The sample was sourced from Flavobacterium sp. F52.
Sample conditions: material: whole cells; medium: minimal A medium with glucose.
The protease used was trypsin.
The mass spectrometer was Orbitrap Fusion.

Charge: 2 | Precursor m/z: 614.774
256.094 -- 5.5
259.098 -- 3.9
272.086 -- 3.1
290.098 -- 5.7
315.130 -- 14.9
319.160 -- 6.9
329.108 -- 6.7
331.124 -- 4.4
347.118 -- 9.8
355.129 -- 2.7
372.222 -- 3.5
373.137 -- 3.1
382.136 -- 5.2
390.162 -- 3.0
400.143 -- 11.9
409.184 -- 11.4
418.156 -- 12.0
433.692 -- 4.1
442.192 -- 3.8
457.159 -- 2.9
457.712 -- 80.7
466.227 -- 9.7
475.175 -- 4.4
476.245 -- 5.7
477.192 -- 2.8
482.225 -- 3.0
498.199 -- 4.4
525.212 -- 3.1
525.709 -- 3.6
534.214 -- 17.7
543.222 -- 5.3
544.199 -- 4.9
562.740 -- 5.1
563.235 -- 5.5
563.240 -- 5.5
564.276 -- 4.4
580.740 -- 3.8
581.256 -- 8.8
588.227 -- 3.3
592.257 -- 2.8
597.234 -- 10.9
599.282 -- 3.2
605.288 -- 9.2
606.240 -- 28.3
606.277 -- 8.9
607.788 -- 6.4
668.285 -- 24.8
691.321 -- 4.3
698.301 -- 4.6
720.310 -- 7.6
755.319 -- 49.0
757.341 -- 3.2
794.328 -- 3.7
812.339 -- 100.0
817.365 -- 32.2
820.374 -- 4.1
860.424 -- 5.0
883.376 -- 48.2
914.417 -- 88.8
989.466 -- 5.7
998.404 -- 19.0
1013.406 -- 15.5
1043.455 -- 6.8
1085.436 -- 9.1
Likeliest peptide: NAEPPDEETAR
Estimated probability: 99%
Formula: C49H77N15O22
Bonds covered: 6 of 10
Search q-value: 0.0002
Measured neutral mass: 1227.533 Da
Order taken from the database: N1-A2, E8-R11
Peak identities:
476.245	y4
605.288	y5
720.310	y6
817.365	y7
409.184	y7++
914.417	y8
457.712	y8++
1043.455	y9
315.130	b3
606.240	b6-H2O